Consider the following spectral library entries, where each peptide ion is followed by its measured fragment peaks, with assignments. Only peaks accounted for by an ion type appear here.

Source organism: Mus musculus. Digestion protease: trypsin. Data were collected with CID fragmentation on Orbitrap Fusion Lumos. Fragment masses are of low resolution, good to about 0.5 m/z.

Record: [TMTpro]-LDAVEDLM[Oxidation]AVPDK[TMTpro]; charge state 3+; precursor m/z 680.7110
332.13 59 y3^2
451.24 164 y1
452.25 54 y1+i
474.20 32 b6^2
530.82 207 b7^2
595.35 108 b8-H2O^2
604.25 724 b3 or b8^2
639.73 726 b9^2
663.30 999 y3
664.24 107 y3+i
689.39 107 b10^2
703.44 59 b4
795.04 85 b12^2
832.53 38 b5
1060.47 64 b7
1377.73 32 b10
Posterior probability: 99%

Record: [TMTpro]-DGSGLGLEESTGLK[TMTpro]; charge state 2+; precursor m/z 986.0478
420.12 383 b1
451.29 978 y1
452.32 209 y1+i
621.27 354 b4
734.35 484 b5
791.42 294 b6
809.50 452 y5
904.52 310 b7
938.51 574 y6
976.94 928 prec-H2O^2
1033.43 330 b8
1067.62 349 y7
1162.61 489 b9
1237.68 518 y9
1350.75 248 y10
1407.87 275 y11
1552.01 999 y13
Posterior probability: 99%